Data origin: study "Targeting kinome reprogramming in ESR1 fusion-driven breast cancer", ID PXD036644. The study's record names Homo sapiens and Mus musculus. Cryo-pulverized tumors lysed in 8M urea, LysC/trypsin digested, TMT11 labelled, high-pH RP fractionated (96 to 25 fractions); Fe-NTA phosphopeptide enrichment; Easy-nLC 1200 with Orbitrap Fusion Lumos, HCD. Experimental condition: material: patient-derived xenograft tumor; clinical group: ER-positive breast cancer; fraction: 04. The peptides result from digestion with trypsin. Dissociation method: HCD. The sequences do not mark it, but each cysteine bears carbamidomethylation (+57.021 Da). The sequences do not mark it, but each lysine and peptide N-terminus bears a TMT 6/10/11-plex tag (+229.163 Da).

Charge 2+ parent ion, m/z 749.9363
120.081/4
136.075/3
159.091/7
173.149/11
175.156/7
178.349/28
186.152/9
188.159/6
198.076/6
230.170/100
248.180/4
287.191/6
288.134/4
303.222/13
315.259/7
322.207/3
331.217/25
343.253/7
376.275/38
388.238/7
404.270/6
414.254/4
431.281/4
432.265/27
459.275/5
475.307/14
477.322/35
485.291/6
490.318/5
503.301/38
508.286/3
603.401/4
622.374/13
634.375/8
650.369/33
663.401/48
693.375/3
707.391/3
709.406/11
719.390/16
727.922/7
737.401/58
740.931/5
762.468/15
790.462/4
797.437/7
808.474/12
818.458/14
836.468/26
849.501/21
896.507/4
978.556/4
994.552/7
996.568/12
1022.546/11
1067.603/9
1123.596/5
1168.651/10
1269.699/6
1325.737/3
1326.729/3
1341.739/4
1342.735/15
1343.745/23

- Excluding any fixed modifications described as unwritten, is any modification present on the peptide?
  Modifications to report: none.

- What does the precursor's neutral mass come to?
  Computed: 1497.858 Da. Method: (m/z − 1.00728) × 2.

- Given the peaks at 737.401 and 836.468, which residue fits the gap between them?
  The separation is 99.067, consistent with valine (V) at residue mass 99.068.

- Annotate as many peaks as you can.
  120.08 F immonium; 159.09 W immonium; 230.17 cleaved tag; 288.13 int. WT; 303.22 a1; 331.22 b1; 376.28 y1; 404.27 a2; 414.25 b2-H2O; 432.27 b2; 475.31 a3; 477.32 y2; 485.29 b3-H2O; 503.30 b3; 622.37 a4; 650.37 b4; 663.40 y3; 709.41 a5; 719.39 b5-H2O; 737.40 b5; 740.93 parent-H2O^2; 762.47 y4; 808.47 a6; 818.46 b6-H2O; 836.47 b6; 849.50 y5; 978.56 y6-H2O; 994.55 a7; 996.57 y6; 1022.55 b7; 1067.60 y7; 1123.60 b8; 1168.65 y8

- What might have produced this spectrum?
  TTAFSVWTK 99%
Probable co-eluting peptide: IYQYVINK, 2+, precursor 749.95. Ions: 490.32 y2; 603.40 y3; 634.38 b3; 797.44 b4; 896.51 b5